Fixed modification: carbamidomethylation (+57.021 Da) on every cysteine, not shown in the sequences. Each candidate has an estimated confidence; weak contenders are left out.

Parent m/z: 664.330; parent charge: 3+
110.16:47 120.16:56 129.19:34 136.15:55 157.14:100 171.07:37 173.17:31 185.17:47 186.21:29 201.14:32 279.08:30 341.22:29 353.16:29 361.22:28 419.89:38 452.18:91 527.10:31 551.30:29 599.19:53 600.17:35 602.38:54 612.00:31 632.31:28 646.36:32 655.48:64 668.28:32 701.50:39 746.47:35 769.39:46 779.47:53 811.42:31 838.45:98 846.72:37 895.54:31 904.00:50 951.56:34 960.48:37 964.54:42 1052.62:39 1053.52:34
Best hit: ALNADDGKEIW(diox)SVNLGEK, 0.40
Assigned peaks:
110.16 47 n/a
120.16 56 n/a
129.19 34 y1-H2O+
136.15 55 n/a
157.14 100 a2+
171.07 37 n/a
173.17 31 n/a
185.17 47 b2+
186.21 29 n/a
201.14 32 n/a
279.08 30 n/a
341.22 29 n/a
353.16 29 b4-NH3+
361.22 28 n/a
419.89 38 n/a
452.18 91 n/a
527.10 31 n/a
551.30 29 n/a
599.19 53 n/a
600.17 35 n/a
602.38 54 n/a
612.00 31 n/a
632.31 28 n/a
646.36 32 n/a
655.48 64 n/a
668.28 32 y11++
701.50 39 n/a
746.47 35 y7+
769.39 46 n/a
779.47 53 n/a
811.42 31 y14++
838.45 98 n/a
846.72 37 n/a
895.54 31 n/a
904.00 50 y16++
951.56 34 n/a
960.48 37 y17++
964.54 42 y8+
1052.62 39 n/a
1053.52 34 n/a

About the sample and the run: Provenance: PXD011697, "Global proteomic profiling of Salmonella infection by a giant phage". Taxonomy: Salmonella phage SPN3US. Experimental condition: material: cells; medium: M9CA medium with glucose. The protease used was trypsin. Recorded on Orbitrap Fusion Lumos. MS2 resolution: low (0.5 m/z tolerance).